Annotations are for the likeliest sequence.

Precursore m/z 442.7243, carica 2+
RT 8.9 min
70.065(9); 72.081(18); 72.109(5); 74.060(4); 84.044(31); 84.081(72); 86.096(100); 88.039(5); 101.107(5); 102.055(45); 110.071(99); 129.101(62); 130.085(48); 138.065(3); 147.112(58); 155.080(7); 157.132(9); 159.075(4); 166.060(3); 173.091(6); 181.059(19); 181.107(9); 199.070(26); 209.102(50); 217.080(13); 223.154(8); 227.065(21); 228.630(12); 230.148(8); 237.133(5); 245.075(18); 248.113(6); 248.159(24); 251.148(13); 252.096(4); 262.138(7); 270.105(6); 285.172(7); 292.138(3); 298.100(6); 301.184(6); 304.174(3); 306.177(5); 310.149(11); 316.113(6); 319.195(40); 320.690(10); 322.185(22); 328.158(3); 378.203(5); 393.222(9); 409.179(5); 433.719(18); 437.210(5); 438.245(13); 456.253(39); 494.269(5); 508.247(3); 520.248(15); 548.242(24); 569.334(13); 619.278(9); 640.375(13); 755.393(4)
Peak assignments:
74.060	imm. T
84.044	imm. E-H2O
84.081	imm. K-NH3
86.096	imm. L/I
88.039	imm. D
101.107	imm. K
102.055	a_1+
110.071	imm. H
129.101	y_1-H2O+
130.085	y_1-NH3+
147.112	y_1+
155.080	int(AT-H2O)
173.091	int(AT)
181.107	int(HA-CO)
209.102	int(HA)
217.080	a_2+
223.154	int(LH-CO)
227.065	b_2-H2O+
228.630	y_4++
230.148	y_2-H2O+
245.075	b_2+
248.159	y_2+
251.148	int(LH)
285.172	y_5++
292.138	int(HAT-H2O)
298.100	b_3-H2O+
301.184	y_3-H2O+
310.149	int(HAT)
316.113	b_3+
319.195	y_3+
320.690	y_6++
322.185	int(ALH)
378.203	y_7++
393.222	int(ALHA)
433.719	parent-H2O++
437.210	int(DALH)
438.245	y_4-H2O+
456.253	y_4+
548.242	b_5-H2O+
569.334	y_5+
619.278	b_6-H2O+
640.375	y_6+
755.393	y_7+
Top hit: EDALHATK
Confidence: 0.99
Calculated monoisotopic mass: 883.4399 Da
Backbone bonds with an ion: 7 of 7
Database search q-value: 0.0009
Taxon: Nitrospira moscoviensis
Cleavage: one end was not made by the enzyme
Order taken from the database: none

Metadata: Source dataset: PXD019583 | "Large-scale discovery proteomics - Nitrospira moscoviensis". The sample analysed here came from Nitrospira moscoviensis. Conditions of this sample: run type: fraction series; strain: M-1; genome: NZ_CP011801.1; material: cells; medium: NOB mineral salts medium with nitrite; setting: membrane bioreactor, steady state; extract: soluble protein fraction, high pH reversed-phase fractionated; fraction: high pH fraction 1. Proteolysis was carried out with trypsin. What were the spectra measured on? Q Exactive.